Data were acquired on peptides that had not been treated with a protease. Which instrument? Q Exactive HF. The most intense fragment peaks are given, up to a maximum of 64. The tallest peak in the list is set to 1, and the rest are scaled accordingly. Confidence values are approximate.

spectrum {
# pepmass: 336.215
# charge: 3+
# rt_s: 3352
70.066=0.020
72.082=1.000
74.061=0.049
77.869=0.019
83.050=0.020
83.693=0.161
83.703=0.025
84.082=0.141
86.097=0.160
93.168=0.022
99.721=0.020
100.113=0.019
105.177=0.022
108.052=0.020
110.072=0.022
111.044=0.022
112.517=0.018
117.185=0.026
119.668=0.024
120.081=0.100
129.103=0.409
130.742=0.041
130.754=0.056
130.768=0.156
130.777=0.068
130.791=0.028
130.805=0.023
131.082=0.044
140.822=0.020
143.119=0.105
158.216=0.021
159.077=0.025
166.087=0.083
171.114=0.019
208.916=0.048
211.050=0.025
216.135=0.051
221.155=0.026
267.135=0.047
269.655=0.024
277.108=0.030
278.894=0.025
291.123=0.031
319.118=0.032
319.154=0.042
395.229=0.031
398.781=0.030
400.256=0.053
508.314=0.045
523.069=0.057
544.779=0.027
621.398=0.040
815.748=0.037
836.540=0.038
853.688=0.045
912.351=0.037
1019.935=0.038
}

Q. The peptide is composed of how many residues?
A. It contains 9 residues.

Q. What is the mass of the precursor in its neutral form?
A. That works out to 1005.623 Da: (m/z − 1.00728) × 3.

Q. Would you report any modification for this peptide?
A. None to report.

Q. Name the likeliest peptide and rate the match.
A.
1. VASKILKTF (confidence 99%)

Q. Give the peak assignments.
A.
y1	166.087
y2	267.135
y3	395.229
y4	508.314
y5	621.398
b2	171.114
a2	143.119
int. AS-CO	131.082
int. AS	159.077
int. SK	216.135
int. ASKI	400.256
V immonium	72.082
T immonium	74.061
K-NH3 immonium	84.082
L/I immonium	86.097
F immonium	120.081

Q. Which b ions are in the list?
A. b2.

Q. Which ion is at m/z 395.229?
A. m/z 395.229 is y3: the last 3 residues (KTF), charge 1+.

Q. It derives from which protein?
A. Ligand-dependent nuclear receptor-interacting factor 1 (LRIF1, Q5T3J3), residues 313 to 321.